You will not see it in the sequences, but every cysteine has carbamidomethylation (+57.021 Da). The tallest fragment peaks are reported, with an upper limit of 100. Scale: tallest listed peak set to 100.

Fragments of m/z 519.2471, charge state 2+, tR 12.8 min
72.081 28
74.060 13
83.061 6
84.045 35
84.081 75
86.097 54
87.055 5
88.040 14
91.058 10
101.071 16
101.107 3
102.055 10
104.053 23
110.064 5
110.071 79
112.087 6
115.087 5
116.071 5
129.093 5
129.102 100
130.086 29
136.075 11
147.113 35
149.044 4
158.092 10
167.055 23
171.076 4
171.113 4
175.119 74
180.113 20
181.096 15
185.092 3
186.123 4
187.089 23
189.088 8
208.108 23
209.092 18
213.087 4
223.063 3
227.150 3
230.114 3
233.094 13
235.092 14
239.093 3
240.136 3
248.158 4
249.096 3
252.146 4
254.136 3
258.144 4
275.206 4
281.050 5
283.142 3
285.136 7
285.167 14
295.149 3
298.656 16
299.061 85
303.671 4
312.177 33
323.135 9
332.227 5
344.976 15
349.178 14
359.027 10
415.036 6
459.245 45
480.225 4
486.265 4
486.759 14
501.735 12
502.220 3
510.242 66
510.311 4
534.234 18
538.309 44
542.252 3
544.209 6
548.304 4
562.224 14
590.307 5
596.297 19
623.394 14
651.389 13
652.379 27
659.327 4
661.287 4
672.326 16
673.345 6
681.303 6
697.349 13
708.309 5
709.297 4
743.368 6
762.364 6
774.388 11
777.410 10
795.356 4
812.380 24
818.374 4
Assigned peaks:
110.07  immonium H
175.12  y1
510.24  precursor-H2O++
459.25  y3
84.05  immonium Q-NH3
312.18  y2
812.38  y6
208.11  b2-H2O
596.30  y4
209.09  b2-NH3
101.07  a1
298.66  y4++
562.22  b5-NH3
88.04  immonium D
349.18  y5++
697.35  y5
74.06  immonium T
158.09  y1-NH3
323.14  b3-H2O
112.09  immonium R-NH3
708.31  b6-H2O
795.36  y6-NH3
709.30  b6-NH3
295.15  y2-NH3
Plausible peptides:
- QPDTHFHR (confident, 99%)
Modified residues: none
Chemical formula: C45H64N16O13
Intensity explained: 36%
Cleavages seen: 6 of 7
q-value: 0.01
Protein: Small ribosomal subunit protein uS10m (MEDL_7535, A0A8S3Q755)
Protein's organism: Mytilus edulis
Observed mass: 1036.480 Da

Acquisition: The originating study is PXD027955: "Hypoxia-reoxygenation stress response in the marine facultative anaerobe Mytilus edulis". organism=Mytilus edulis. Recorded for this sample: material: digestive gland mitochondria; extract: phosphoprotein enrichment; treatment: hypoxia-reoxygenation (10 min anoxia, 15 min reoxygenation). The proteins underwent trypsin digestion. Which instrument? Q Exactive.